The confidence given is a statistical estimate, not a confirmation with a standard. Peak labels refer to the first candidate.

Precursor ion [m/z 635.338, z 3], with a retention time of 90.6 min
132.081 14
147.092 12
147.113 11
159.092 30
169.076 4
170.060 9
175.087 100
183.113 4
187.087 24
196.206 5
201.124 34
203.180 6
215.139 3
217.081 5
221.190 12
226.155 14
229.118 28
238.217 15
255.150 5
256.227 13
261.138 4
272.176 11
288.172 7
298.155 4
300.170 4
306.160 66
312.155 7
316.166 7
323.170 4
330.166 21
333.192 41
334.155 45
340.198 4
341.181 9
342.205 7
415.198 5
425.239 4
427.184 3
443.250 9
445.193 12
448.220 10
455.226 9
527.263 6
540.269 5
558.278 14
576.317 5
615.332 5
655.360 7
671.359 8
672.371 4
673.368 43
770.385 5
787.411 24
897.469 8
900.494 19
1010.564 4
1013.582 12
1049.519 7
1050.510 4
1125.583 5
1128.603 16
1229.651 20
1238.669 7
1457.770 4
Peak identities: 147.113 y1, 333.192 y2, 448.220 y3, 576.317 y4, 673.368 y5, 787.411 y6, 900.494 y7, 1013.582 y8, 1128.603 y9, 1229.651 y10, 615.332 y10++, 1457.770 y12, 334.155 b2, 316.166 y2-NH3, 655.360 y5-H2O, 770.385 y6-NH3, 306.160 a2, 201.124 internal LD-CO, 215.139 internal IT, 217.081 internal TD, 226.155 internal PK, 229.118 internal LD, 272.176 internal WL-CO, 300.170 internal WL, 312.155 internal DIT-H2O, 330.166 internal DIT, 340.198 internal NPK, 341.181 internal PKD, 342.205 internal LDI, 415.198 internal WLD, 443.250 internal LDIT, 445.193 internal DITD, 455.226 internal NPKD, 527.263 internal PKDW, 159.092 Imm-W
Sequence: FWLDITDLLNPKDWK (0.50); FWIDITDLLNPKDWK (0.50)
I/L variants: identical fragment masses.
Precursor neutral mass: 1902.992 Da

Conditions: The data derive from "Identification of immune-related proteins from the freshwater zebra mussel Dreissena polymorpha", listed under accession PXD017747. organism=Dreissena polymorpha. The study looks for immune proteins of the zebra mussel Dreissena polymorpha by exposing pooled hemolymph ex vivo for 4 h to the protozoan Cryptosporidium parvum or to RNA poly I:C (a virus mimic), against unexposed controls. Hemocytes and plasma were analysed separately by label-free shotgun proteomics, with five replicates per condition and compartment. Protease for the digest: trypsin. Acquisition was done on Q Exactive HF.